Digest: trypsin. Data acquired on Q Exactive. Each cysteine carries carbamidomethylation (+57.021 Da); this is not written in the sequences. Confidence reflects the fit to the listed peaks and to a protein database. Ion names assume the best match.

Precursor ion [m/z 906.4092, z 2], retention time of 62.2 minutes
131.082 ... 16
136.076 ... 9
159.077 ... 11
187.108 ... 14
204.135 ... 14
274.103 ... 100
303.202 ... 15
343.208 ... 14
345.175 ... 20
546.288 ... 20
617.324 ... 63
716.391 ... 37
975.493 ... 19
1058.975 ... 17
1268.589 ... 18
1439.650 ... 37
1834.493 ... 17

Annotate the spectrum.
y_2 (204.135) | y_3 (303.202) | y_5 (546.288) | y_6 (617.324) | y_7 (716.391) | y_9 (975.493) | y_13 (1439.650) | b_2 (159.077) | b_3 (274.103) | y_2-NH3 (187.108) | a_2 (131.082) | Y immonium (136.076)

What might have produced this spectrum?
SADVGDYECVVANEVGK
ID confidence: 99%

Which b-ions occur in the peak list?
b2 and b3.

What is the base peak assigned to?
For m/z 274.103, the assignment is b_3: the first 3 residues (SAD), charge 1+.

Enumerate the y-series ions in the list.
y2, y3, y5, y6, y7, y9 and y13.

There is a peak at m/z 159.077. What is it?
m/z 159.077: b_2, the first 2 residues (SA), charge 1+.